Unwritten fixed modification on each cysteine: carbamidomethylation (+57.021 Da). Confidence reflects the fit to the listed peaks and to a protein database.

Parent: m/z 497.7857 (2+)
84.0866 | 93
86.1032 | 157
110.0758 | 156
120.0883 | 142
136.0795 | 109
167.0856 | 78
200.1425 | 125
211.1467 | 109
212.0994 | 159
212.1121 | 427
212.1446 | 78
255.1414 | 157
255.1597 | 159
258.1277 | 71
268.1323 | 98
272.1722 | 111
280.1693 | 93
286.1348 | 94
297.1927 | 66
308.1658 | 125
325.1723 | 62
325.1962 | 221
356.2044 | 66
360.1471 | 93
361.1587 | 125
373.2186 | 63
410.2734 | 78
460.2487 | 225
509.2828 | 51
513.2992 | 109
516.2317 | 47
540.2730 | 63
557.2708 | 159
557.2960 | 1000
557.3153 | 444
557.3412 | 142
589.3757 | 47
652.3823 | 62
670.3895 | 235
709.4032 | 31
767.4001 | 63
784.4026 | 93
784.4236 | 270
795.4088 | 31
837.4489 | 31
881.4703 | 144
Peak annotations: b2 211.1467 | y2-NH3 255.1414 | y2 272.1722 | a3 297.1927 | b3-NH3 308.1658 | y3 373.2186 | y4 460.2487 | y5-NH3 540.2730 | y5 557.2960 | y6-H2O 652.3823 | y6 670.3895 | y7-NH3 767.4001 | y7 784.4236 | y8 881.4703
Peptide: LPNIPSTPR
Estimated confidence: very high, 99%
PTMs: none; Calculated mass: 993.5607 Da; Precursor mass error: -3.9 ppm; Backbone bonds with an ion: 7 of 8; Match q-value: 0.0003; Residues whose order the peaks leave open: P8-R9

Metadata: The peptides come from proteins digested with trypsin.